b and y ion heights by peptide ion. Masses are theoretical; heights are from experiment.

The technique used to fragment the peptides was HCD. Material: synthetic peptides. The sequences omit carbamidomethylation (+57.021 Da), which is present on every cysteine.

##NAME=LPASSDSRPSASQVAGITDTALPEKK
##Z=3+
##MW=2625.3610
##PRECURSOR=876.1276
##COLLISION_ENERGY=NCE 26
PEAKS
(147.113 : 20) (y1),
(211.144 : 20) (b2),
(282.181 : 40) (b3),
(501.303 : 100) (y4),
(586.830 : 20) (y11 2+),
(614.387 : 40) (y5),
(622.348 : 20) (y12 2+),
(642.813 : 80) (b13 2+),
(692.347 : 80) (b14 2+),
(727.865 : 60) (b15 2+),
(756.376 : 60) (b16 2+),
(786.472 : 40) (y7),
(812.918 : 20) (b17 2+),
(814.405 : 20) (b8),
(858.462 : 20) (y17 2+),
(920.955 : 20) (b19 2+),
(971.479 : 20) (b20 2+),
(1002.547 : 80) (y9),
(1028.555 : 20) (y20 2+),
(1129.585 : 40) (y22 2+),
(1172.652 : 60) (y11),
(1173.101 : 60) (y23 2+),
(1176.588 : 20) (b24 2+),
(1208.619 : 100) (y24 2+),
(1243.689 : 60) (y12)
$$$$

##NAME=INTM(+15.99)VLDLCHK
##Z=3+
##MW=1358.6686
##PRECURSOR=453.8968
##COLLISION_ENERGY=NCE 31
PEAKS
(147.113 : 13) (y1),
(228.134 : 17) (b2),
(279.147 : 13) (y4 2+),
(284.172 : 45) (y2),
(329.182 : 10) (b3),
(336.660 : 3) (y5 2+),
(393.202 : 6) (y6 2+),
(442.737 : 5) (y7 2+),
(444.202 : 46) (y3),
(476.217 : 16) (b4),
(516.254 : 12) (y8 2+),
(557.286 : 56) (y4),
(566.778 : 13) (y9 2+),
(575.286 : 11) (b5),
(623.800 : 8) (y10 2+),
(672.313 : 100) (y5),
(785.397 : 89) (y6),
(884.466 : 56) (y7),
(1031.501 : 12) (y8)
$$$$

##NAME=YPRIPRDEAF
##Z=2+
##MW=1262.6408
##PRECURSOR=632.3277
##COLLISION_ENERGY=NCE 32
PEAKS
(166.086 : 42) (y1),
(237.123 : 15) (y2),
(261.123 : 7) (b2),
(392.235 : 19) (b6 2+),
(417.224 : 17) (b3),
(424.219 : 9) (y7 2+),
(449.748 : 100) (b7 2+),
(502.270 : 21) (y8 2+),
(514.270 : 68) (b8 2+),
(530.309 : 14) (b4),
(549.788 : 31) (b9 2+),
(550.796 : 49) (y9 2+),
(734.347 : 55) (y6),
(847.431 : 49) (y7)
$$$$

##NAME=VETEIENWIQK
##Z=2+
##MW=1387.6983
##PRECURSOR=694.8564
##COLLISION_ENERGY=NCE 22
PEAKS
(147.113 : 27) (y1),
(229.118 : 93) (b2),
(275.171 : 28) (y2),
(330.166 : 22) (b3),
(388.255 : 18) (y3),
(459.209 : 29) (b4),
(465.756 : 3) (y7 2+),
(530.277 : 2) (y8 2+),
(572.293 : 34) (b5),
(574.335 : 17) (y4),
(580.801 : 64) (y9 2+),
(645.322 : 10) (y10 2+),
(688.378 : 35) (y5),
(701.335 : 12) (b6),
(815.378 : 5) (b7),
(817.420 : 85) (y6),
(930.504 : 62) (y7),
(1001.457 : 10) (b8),
(1059.547 : 31) (y8),
(1114.542 : 10) (b9),
(1160.595 : 100) (y9),
(1242.600 : 10) (b10),
(1289.637 : 5) (y10)
$$$$

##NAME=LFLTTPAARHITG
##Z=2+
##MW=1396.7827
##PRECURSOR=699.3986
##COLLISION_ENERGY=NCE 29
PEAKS
(177.087 : 2) (y2),
(261.160 : 54) (b2),
(374.244 : 12) (b3),
(411.733 : 10) (y8 2+),
(427.230 : 4) (y4),
(462.257 : 6) (y9 2+),
(475.292 : 6) (b4),
(512.780 : 5) (y10 2+),
(554.817 : 9) (b10 2+),
(569.322 : 14) (y11 2+),
(576.339 : 2) (b5),
(583.331 : 3) (y5),
(611.359 : 9) (b11 2+),
(642.857 : 5) (y12 2+),
(654.368 : 4) (y6),
(661.883 : 3) (b12 2+),
(725.405 : 3) (y7),
(822.458 : 100) (y8),
(923.506 : 26) (y9),
(971.567 : 2) (b9),
(1024.553 : 36) (y10),
(1108.626 : 6) (b10),
(1137.637 : 18) (y11),
(1284.706 : 1) (y12)
$$$$

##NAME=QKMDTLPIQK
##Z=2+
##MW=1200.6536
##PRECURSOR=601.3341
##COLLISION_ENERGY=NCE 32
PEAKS
(147.113 : 37) (y1),
(257.161 : 22) (b2),
(275.171 : 27) (y2),
(388.201 : 8) (b3),
(388.255 : 6) (y3),
(485.308 : 100) (y4),
(537.305 : 13) (y9 2+),
(598.392 : 16) (y5),
(699.440 : 12) (y6),
(717.360 : 2) (b6),
(814.467 : 27) (y7),
(927.497 : 9) (b8),
(945.507 : 52) (y8)
$$$$

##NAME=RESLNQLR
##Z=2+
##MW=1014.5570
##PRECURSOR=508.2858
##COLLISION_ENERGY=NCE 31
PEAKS
(175.119 : 100) (y1),
(286.151 : 16) (b2),
(288.203 : 5) (y2),
(300.659 : 13) (b5 2+),
(364.688 : 16) (b6 2+),
(373.183 : 8) (b3),
(486.267 : 24) (b4),
(530.305 : 8) (y4),
(600.310 : 34) (b5),
(643.389 : 11) (y5),
(728.369 : 64) (b6),
(730.421 : 45) (y6),
(841.453 : 65) (b7),
(859.463 : 67) (y7)
$$$$

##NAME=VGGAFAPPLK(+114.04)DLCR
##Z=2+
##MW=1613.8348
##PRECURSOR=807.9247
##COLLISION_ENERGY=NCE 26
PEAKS
(175.119 : 1) (y1),
(214.119 : 2) (b3),
(285.156 : 5) (b4),
(432.224 : 6) (b5),
(448.234 : 2) (y3),
(503.261 : 18) (b6),
(508.271 : 1) (y7 2+),
(556.798 : 62) (y8 2+),
(563.261 : 3) (y4),
(592.316 : 6) (y9 2+),
(600.314 : 2) (b7),
(665.850 : 2) (y10 2+),
(701.369 : 1) (y11 2+),
(729.880 : 2) (y12 2+),
(758.390 : 2) (y13 2+),
(805.398 : 2) (y5),
(1015.535 : 10) (y7),
(1112.588 : 100) (y8),
(1183.625 : 17) (y9),
(1330.694 : 5) (y10)
$$$$

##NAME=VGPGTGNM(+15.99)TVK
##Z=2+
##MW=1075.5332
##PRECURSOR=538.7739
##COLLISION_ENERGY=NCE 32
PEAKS
(147.113 : 13) (y1),
(157.097 : 5) (b2),
(246.181 : 4) (y2),
(311.171 : 1) (b4),
(347.229 : 4) (y3),
(383.692 : 1) (y7 2+),
(460.729 : 100) (y9 2+),
(489.240 : 28) (y10 2+),
(494.264 : 3) (y4),
(608.307 : 4) (y5),
(665.329 : 26) (y6),
(766.376 : 20) (y7),
(823.398 : 53) (y8),
(831.367 : 2) (b9),
(920.451 : 10) (y9),
(977.472 : 12) (y10)
$$$$

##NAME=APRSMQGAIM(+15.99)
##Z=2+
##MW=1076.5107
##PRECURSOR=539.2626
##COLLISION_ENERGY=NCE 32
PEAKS
(166.053 : 100) (y1),
(279.137 : 33) (y2),
(325.198 : 2) (b3),
(350.174 : 1) (y3),
(364.679 : 7) (b7 2+),
(400.198 : 7) (b8 2+),
(407.196 : 2) (y4),
(543.271 : 4) (b5),
(671.329 : 11) (b6),
(728.351 : 16) (b7),
(799.388 : 66) (b8),
(912.472 : 38) (b9)
$$$$

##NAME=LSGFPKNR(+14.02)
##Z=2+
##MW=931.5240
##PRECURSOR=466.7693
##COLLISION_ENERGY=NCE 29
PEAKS
(189.135 : 8) (y1),
(201.123 : 12) (b2),
(258.145 : 12) (b3),
(264.666 : 29) (y4 2+),
(303.178 : 4) (y2),
(338.200 : 9) (y5 2+),
(366.711 : 20) (y6 2+),
(405.213 : 2) (b4),
(410.227 : 62) (y7 2+),
(431.272 : 5) (y3),
(528.325 : 100) (y4),
(675.394 : 4) (y5),
(732.415 : 32) (y6),
(819.447 : 23) (y7)
$$$$

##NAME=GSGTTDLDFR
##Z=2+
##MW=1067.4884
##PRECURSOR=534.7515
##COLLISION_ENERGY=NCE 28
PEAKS
(145.061 : 18) (b2),
(175.119 : 5) (y1),
(202.082 : 3) (b3),
(303.130 : 16) (b4),
(322.187 : 84) (y2),
(383.690 : 8) (y6 2+),
(404.178 : 3) (b5),
(434.214 : 6) (y7 2+),
(437.214 : 24) (y3),
(462.725 : 3) (y8 2+),
(506.241 : 1) (y9 2+),
(519.205 : 2) (b6),
(550.298 : 32) (y4),
(665.325 : 59) (y5),
(747.316 : 1) (b8),
(766.373 : 100) (y6),
(867.421 : 18) (y7),
(924.442 : 43) (y8)
$$$$

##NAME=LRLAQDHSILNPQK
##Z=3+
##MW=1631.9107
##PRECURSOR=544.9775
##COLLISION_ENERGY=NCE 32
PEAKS
(147.113 : 28) (y1),
(270.192 : 3) (b2),
(275.171 : 6) (y2),
(372.224 : 40) (y3),
(417.733 : 35) (b7 2+),
(454.314 : 4) (b4),
(461.249 : 81) (b8 2+),
(468.767 : 8) (y8 2+),
(486.267 : 12) (y4),
(517.791 : 42) (b9 2+),
(526.280 : 2) (y9 2+),
(574.333 : 48) (b10 2+),
(582.372 : 8) (b5),
(599.351 : 13) (y5),
(631.354 : 100) (b11 2+),
(679.881 : 13) (b12 2+),
(682.370 : 3) (y12 2+),
(697.399 : 51) (b6),
(712.435 : 14) (y6),
(743.910 : 4) (b13 2+),
(799.467 : 27) (y7),
(834.458 : 5) (b7),
(921.490 : 3) (b8),
(1034.574 : 3) (b9),
(1147.658 : 4) (b10),
(1261.701 : 6) (b11)
$$$$